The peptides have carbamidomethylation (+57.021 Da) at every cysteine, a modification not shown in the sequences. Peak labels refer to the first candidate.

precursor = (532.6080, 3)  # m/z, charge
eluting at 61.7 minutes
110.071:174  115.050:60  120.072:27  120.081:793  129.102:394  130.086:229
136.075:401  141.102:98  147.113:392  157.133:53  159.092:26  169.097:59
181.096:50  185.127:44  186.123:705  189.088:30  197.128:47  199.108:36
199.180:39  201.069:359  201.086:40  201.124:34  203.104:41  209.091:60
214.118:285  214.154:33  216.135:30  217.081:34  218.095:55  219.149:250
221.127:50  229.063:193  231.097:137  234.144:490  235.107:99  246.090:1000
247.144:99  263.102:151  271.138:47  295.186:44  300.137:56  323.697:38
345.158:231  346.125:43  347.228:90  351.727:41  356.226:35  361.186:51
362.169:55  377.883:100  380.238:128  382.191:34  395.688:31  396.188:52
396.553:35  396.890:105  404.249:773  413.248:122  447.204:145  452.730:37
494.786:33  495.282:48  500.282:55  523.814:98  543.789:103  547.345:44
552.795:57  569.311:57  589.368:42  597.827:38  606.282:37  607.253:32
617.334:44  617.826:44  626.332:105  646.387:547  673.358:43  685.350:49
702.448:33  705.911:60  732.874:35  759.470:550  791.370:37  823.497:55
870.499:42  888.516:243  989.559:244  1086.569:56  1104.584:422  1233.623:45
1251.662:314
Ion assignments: 120.08 = Imm-F | 129.10 = y1-H2O | 130.09 = y1-NH3 | 147.11 = y1 | 186.12 = int NV-CO | 189.09 = int DT-CO | 201.12 = int LS | 203.10 = int TE-CO | 214.12 = int NV | 216.14 = y2-H2O | 217.08 = int DT | 218.10 = a2 | 219.15 = int VF-CO | 229.06 = b2-NH3 | 231.10 = int TE | 234.14 = y2 | 235.11 = int FD-CO | 246.09 = b2 | 247.14 = int VF | 263.10 = int FD | 323.70 = y5(2+) | 345.16 = b3 | 346.13 = int DTE | 347.23 = y3 | 356.23 = int LK(gg) | 361.19 = int NVF | 362.17 = int VFD | 380.24 = y6(2+) | 404.25 = y4 | 413.25 = int LK(gg)G | 495.28 = y8(2+) | 500.28 = int K(gg)GLS | 543.79 = y9-H2O(2+) | 552.80 = y9(2+) | 607.25 = b5 | 626.33 = y10(2+) | 646.39 = y5 | 759.47 = y6 | 870.50 = y7-H2O | 888.52 = y7 | 989.56 = y8 | 1086.57 = y9-H2O | 1104.58 = y9 | 1251.66 = y10
Best candidate: MNVFDTELK(gg)GLSK
Conf.: very high
Theoretical neutral mass: 1594.8025 Da
Precursor error: -0.2 ppm
Bond coverage: 11 of 12
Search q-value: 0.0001
Species: Mus musculus
Observed mass: 1594.802 Da
Residues whose order the peaks leave open: M1-N2

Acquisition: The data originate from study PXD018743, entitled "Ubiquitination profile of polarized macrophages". Sampled organism(s): Mus musculus. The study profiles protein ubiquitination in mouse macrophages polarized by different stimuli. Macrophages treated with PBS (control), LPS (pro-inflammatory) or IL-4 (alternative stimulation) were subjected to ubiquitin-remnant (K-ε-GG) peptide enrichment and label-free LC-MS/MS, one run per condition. Protease used: trypsin. How were the spectra acquired? On Q Exactive, using HCD.